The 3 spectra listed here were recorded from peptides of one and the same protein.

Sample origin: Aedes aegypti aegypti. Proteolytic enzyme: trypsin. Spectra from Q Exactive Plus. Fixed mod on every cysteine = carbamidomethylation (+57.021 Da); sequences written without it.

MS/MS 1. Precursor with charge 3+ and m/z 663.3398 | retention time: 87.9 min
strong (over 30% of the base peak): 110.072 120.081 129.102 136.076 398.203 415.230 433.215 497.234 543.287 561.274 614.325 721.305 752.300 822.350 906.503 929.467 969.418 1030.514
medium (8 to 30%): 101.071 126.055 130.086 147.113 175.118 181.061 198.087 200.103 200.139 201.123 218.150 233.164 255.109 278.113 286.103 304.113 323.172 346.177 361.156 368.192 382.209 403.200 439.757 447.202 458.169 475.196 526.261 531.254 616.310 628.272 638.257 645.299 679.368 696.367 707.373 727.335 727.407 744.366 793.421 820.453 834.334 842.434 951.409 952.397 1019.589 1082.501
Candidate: AKPGLNDPIIFTCQSGNR
Est. probability: 99%
Ions assigned: {"101.07": "Q immonium", "120.08": "F immonium", "175.12": "y1", "200.14": "b2", "361.16": "y6++", "382.21": "internal-PGLN", "433.22": "y4", "497.23": "internal-PGLND", "561.27": "y5", "696.37": "b7", "721.31": "y6", "793.42": "b8", "822.35": "y7", "906.50": "b9", "951.41": "y8-H2O", "952.40": "y8-NH3", "969.42": "y8", "1019.59": "b10", "1082.50": "y9"}

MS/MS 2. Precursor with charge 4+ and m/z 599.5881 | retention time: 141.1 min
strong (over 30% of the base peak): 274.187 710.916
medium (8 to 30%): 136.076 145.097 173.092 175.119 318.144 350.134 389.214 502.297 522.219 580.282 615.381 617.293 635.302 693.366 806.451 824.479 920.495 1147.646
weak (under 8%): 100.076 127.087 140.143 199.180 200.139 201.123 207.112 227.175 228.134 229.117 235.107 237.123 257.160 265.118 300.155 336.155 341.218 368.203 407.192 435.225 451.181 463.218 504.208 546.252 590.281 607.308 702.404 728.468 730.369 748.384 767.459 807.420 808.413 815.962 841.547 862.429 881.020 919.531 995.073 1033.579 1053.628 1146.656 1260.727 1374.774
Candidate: ATYADIINLPNRPDILLIDVR
Est. probability: 99%
Ions assigned: {"136.08": "Y immonium", "145.10": "a2", "173.09": "b2", "175.12": "y1", "199.18": "internal-II-CO", "200.14": "internal-IN-CO", "201.12": "internal-DI-CO", "207.11": "internal-YA-CO", "227.18": "internal-II", "228.13": "internal-IN", "229.12": "internal-DI", "235.11": "internal-YA", "237.12": "internal-TY-CO", "257.16": "y2-NH3", "265.12": "internal-TY", "274.19": "y2", "300.16": "internal-ADI", "318.14": "b3-H2O", "336.16": "b3", "341.22": "internal-IIN", "350.13": "internal-YAD", "368.20": "internal-PNR", "389.21": "y3", "407.19": "b4", "451.18": "internal-TYAD", "463.22": "internal-YADI", "502.30": "y4", "504.21": "b5-H2O", "522.22": "b5", "580.28": "internal-PNRPD", "607.31": "a6", "615.38": "y5", "617.29": "b6-H2O", "635.30": "b6", "693.37": "internal-PNRPDI", "702.40": "y12-NH3++", "710.92": "y12++", "728.47": "y6", "730.37": "b7-H2O", "748.38": "b7", "767.46": "y13++", "815.96": "y14-NH3++", "824.48": "y14++", "841.55": "y7", "862.43": "b8", "881.02": "y15++", "995.07": "y17++", "1053.63": "y9"}

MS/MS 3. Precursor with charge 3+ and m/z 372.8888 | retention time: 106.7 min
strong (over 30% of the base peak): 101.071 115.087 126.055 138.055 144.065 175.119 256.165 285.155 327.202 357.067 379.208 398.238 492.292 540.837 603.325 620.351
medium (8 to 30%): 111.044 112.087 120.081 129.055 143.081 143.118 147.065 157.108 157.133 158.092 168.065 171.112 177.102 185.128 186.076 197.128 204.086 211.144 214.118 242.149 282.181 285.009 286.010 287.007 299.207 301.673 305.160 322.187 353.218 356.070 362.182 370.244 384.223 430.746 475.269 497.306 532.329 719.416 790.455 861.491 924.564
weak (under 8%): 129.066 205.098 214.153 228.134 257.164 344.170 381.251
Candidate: AALAAVQLGFR
Est. probability: 99%
Ions assigned: {"101.07": "Q immonium", "112.09": "R-NH3 immonium", "115.09": "a2", "120.08": "F immonium", "143.08": "b2", "143.12": "internal-AV-CO", "157.11": "y1-H2O", "157.13": "internal-AL-CO", "158.09": "y1-NH3", "171.11": "internal-AV", "175.12": "y1", "177.10": "internal-GF-CO", "185.13": "internal-AL", "205.10": "internal-GF", "214.15": "internal-QL-CO", "228.13": "internal-VQ", "242.15": "internal-QL", "256.17": "b3", "299.21": "a4", "305.16": "y2-NH3", "322.19": "y2", "327.20": "b4", "362.18": "y3-NH3", "370.24": "a5", "379.21": "y3", "398.24": "b5", "475.27": "y4-NH3", "492.29": "y4", "497.31": "b6", "603.33": "y5-NH3", "620.35": "y5", "719.42": "y6", "790.46": "y7", "861.49": "y8"}

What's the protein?
AAEL007339-PA (AaeL_AAEL007339, A0A1S4FG59).

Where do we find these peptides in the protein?
ATYADIINLPNRPDILLIDVR (43-63), AKPGLNDPIIFTCQSGNR (103-120), AALAAVQLGFR (124-134).

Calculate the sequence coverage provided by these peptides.
covered=50; length=166 residues; coverage=30%